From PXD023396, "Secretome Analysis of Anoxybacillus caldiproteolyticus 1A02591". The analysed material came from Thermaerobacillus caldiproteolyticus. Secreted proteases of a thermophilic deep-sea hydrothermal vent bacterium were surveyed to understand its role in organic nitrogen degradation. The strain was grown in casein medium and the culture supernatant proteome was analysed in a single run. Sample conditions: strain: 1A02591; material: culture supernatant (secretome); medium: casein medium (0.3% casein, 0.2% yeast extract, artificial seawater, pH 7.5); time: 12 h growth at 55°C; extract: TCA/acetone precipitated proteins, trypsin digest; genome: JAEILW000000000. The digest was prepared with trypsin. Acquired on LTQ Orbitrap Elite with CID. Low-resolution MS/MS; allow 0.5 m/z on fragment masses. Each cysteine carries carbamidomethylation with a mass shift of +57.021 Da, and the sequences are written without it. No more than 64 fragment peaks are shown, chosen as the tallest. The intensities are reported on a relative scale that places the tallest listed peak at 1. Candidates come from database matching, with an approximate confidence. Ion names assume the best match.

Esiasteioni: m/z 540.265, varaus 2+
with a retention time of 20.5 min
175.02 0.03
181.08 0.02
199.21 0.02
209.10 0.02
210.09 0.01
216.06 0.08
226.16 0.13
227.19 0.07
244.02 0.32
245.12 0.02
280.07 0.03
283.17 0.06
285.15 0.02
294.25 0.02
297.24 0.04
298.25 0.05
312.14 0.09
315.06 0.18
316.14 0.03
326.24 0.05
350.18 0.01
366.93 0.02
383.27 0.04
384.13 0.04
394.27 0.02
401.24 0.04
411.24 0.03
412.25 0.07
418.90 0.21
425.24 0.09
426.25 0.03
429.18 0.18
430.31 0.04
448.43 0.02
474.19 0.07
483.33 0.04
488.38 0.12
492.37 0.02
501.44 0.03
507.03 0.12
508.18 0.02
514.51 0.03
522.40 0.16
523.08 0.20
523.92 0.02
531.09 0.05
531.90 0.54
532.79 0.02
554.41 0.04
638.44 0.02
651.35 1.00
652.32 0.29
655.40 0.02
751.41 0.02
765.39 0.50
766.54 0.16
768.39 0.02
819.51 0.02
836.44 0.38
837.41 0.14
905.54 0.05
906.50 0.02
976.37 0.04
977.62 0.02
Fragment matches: 175.02 -> y1 +R, 312.14 -> y2 +H, 425.24 -> y3 +I, 554.41 -> y4 +E, 651.35 -> y5 +P, 326.24 -> y5^2, 765.39 -> y6 +N, 383.27 -> y6^2, 836.44 -> y7 +A, 418.90 -> y7^2, 483.33 -> y8^2 +E, 244.02 -> b2 +NE, 315.06 -> b3 +A, 429.18 -> b4 +N, 768.39 -> b7 +PEI, 905.54 -> b8 +H, 226.16 -> b2-H2O, 297.24 -> b3-H2O, 411.24 -> b4-H2O, 412.25 -> b4-NH3, 216.06 -> a2, 401.24 -> a4, 426.25 -> y3 13C, 430.31 -> b4 13C, 652.32 -> y5 13C, 766.54 -> y6 13C, 837.41 -> y7 13C, 906.50 -> b8 13C
Suggested sequence: NEANPEIHR
Probability correct: 99%
PTMs: none
Chemical formula: C44H70N16O16
Intensity explained: 68%
Backbone bonds with an ion: 8 of 8
Protein: Cysteine synthase (HNR31_003544, A0A7W0BZF2)
Taxon: Thermaerobacillus caldiproteolyticus
Order taken from the database: none